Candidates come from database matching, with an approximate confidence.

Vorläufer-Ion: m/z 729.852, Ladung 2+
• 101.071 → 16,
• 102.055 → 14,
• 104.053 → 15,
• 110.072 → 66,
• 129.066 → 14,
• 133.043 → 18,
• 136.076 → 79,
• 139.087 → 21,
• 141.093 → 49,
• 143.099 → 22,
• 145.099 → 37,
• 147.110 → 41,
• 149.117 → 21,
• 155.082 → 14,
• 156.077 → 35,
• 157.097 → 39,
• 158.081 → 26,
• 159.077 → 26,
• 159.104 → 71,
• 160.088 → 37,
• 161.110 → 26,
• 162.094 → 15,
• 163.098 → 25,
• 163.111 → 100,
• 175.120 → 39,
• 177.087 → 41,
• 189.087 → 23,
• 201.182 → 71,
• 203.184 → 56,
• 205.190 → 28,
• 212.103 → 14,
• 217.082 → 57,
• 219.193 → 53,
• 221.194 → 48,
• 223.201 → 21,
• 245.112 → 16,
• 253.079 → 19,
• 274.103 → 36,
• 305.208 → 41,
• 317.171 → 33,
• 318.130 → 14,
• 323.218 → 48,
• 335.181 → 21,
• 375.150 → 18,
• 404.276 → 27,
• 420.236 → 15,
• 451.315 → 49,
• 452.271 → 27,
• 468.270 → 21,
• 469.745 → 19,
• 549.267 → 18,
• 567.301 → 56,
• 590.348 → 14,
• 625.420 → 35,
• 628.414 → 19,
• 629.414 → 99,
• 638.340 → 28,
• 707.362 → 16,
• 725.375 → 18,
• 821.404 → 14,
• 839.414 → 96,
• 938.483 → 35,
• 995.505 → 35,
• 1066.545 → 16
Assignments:
  177.087 y2
  452.271 b1
  567.301 b2
  638.340 b3
  725.375 b4
  839.414 b5
  938.483 b6
  995.505 b7
  1066.545 b8
  159.077 y2-H2O
  274.103 y3-H2O
  375.150 y4-H2O
  707.362 b4-H2O
  821.404 b5-H2O
Suggested sequence: (+304.21)-FDASNVGATDTG
Confidence: confident, 99%
Modified residues: an iTRAQ 8-plex tag on the N-terminus
Chemical formula: C54[13C]7H95N16[15N]O24
Matched intensity: 21%
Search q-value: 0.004
Neutral mass: 1457.689 Da
Stretches of unproven order: T9-D10, T11-G12

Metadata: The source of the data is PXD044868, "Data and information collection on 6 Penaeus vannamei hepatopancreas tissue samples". This sample is of Penaeus vannamei origin. Protease used: trypsin. The instrument used was Q Exactive HF.